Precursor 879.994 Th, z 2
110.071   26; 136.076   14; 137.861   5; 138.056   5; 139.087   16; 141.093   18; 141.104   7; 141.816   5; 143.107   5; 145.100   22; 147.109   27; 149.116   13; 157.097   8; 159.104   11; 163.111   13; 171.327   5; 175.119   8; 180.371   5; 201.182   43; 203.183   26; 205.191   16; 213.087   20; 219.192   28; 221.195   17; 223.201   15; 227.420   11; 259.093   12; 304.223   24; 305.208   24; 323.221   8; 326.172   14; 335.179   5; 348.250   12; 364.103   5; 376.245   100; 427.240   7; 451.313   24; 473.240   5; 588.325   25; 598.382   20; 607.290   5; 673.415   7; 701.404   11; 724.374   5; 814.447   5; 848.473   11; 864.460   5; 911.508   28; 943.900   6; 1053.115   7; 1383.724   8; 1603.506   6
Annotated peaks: 305.208 -> tag ion | 348.250 -> a(1) | 376.245 -> b(1) | 451.313 -> y(1) | 588.325 -> b(3) | 598.382 -> y(2) | 673.415 -> a(4) | 701.404 -> b(4) | 814.447 -> y(4) | 848.473 -> b(5) | 911.508 -> y(5) | 1383.724 -> y(9)
Interpretation: (itraq8)-APDLFPTDFK(itraq8)
Conf.: 0.99
Not ruled out: nothing close
Molecular formula: C69[13C]14H127N17[15N]2O22; Calculated monoisotopic mass: 1757.9813 Da; Matched intensity: 35%; Protein match: Transcription initiation factor IIB (GTF2B, A0A8C2PLW4); Protein positions: 296-305; Taxon: Capra hircus

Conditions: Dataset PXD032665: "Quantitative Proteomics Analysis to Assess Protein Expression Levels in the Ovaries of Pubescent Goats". The material is from Capra hircus. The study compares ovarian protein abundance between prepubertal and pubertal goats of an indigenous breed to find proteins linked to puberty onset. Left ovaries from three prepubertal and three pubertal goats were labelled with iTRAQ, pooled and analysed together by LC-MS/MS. The peptides result from digestion with trypsin. Instrument: Q Exactive HF.